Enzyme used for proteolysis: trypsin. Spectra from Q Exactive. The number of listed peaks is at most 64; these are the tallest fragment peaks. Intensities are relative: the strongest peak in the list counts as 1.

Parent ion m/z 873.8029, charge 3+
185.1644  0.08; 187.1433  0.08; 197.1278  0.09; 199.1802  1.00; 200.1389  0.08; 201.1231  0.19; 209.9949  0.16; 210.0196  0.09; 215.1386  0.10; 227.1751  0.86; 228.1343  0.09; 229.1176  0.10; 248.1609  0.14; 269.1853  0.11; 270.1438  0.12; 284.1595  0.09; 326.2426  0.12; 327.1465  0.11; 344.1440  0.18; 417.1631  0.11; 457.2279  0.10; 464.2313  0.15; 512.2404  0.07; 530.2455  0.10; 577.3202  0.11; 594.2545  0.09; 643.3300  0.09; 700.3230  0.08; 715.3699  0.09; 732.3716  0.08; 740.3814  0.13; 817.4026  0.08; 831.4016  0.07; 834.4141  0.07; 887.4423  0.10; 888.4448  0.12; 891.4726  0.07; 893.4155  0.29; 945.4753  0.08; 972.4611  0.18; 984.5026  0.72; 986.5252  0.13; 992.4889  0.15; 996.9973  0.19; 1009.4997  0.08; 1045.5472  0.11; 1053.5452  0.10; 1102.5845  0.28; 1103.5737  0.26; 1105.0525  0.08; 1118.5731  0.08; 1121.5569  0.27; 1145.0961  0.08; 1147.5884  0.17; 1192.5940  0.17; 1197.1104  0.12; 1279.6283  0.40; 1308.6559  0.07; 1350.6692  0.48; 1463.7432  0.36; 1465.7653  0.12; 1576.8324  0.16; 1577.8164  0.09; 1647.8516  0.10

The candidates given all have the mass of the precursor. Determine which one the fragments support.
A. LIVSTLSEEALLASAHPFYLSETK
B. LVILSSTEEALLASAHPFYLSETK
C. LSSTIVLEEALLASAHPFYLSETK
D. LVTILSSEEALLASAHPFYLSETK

Answer: A

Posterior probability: 99%
Peak identities: internal TL-CO = 187.1433, internal TL-H2O = 197.1278, a2 = 199.1802, internal LS = 201.1231, internal TL = 215.1386, b2 = 227.1751, y2 = 248.1609, b3 = 326.2426, internal SEEA = 417.1631, y4 = 464.2313, y5 = 577.3202, y13²⁺ = 732.3716, y6 = 740.3814, y7 = 887.4423, y8 = 984.5026, y18²⁺ = 996.9973, y19²⁺ = 1053.5452, y9 = 1121.5569, y21²⁺ = 1147.5884, y10 = 1192.5940, y22²⁺ = 1197.1104, y11 = 1279.6283, y12 = 1350.6692, y13 = 1463.7432, y14 = 1576.8324, y15 = 1647.8516